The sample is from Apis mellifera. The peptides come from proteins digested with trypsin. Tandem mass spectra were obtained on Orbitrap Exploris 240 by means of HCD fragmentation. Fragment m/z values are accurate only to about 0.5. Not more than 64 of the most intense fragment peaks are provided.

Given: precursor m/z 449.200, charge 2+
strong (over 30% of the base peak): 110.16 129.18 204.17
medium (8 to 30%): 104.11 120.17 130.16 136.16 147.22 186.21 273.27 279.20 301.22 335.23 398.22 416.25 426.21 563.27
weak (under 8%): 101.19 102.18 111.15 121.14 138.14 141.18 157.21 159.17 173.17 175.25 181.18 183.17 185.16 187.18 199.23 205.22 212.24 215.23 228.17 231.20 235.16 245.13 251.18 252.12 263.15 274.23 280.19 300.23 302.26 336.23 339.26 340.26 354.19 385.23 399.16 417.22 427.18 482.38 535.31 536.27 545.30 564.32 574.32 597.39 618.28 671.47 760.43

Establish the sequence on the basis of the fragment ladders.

Precursor m/z 449.200, charge 2+, neutral mass 896.385 Da.

y ladder from the C-terminus, baseline water + proton = 19.018:
y1 147.22: +128.20 = K/Q
y2 204.17: +56.95 = G
y3 335.23: +131.06 = M
y4 482.38: +147.15 = F
y5 597.39: +115.01 = D
y6 760.43: +163.04 = Y
Last y -> MH+ (whole peptide): 136.96 = H

In the b series, reading runs from the N-terminus and begins at a proton (1.007):
b2 301.22: +300.21 = a gap that may be H + Y, or N + W (this step gives no order)
b3 416.25: +115.03 = D
b4 563.27: +147.02 = F
Difference between MH+ less water and the last b ion: 316.11 = a gap of unknown composition

Matched to HYDFMGK, 896.385 Da calc. Note that the steps do not separate K from Q.

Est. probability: 99%
What each peak is: 104.11 -> M immonium | 120.17 -> F immonium | 129.18 -> y1-18 | 136.16 -> Y immonium | 147.22 -> y1 | 186.21 -> y2-18 | 204.17 -> y2 | 273.27 -> a2 | 301.22 -> b2 | 335.23 -> y3 | 398.22 -> b3-18 | 399.16 -> b3-18 isotope | 416.25 -> b3 | 417.22 -> b3 isotope | 482.38 -> y4 | 535.31 -> a4 | 545.30 -> b4-18 | 563.27 -> b4 | 564.32 -> b4 isotope | 597.39 -> y5 | 760.43 -> y6